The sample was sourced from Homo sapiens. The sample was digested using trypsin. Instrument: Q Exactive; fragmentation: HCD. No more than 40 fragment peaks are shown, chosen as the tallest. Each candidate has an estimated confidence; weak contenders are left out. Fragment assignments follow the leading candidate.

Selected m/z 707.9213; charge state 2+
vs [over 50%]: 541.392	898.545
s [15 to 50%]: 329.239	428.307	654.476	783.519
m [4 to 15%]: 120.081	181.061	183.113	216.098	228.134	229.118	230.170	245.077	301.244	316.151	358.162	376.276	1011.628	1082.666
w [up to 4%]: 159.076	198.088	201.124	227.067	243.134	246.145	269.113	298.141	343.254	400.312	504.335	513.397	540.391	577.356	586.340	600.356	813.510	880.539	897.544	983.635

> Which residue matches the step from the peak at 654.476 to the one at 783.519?
The spacing comes out at 129.043. That corresponds to glutamate (E), residue mass 129.043.

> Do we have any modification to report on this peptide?
Yes, it carries a TMT 6/10/11-plex tag on the N-terminus.

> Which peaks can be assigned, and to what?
{"y2": 246.145, "b1": 329.239, "b2": 428.307, "b3": 541.392, "b4": 654.476, "b5": 783.519, "b6": 898.545, "b7": 1011.628, "b8": 1082.666, "y2-H2O": 228.134, "y2-NH3": 229.118, "y3-NH3": 316.151, "b6-H2O": 880.539, "a1": 301.244, "a2": 400.312, "a3": 513.397, "a7": 983.635, "int AS": 159.076, "int SQ-H2O": 198.088, "int SQ": 216.098, "int ED-H2O": 227.067, "int LE": 243.134, "int ED": 245.077, "int LED": 358.162, "whole tag": 230.170}

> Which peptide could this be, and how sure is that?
{"(tmt)-VVLLEDLASQV": "confident"}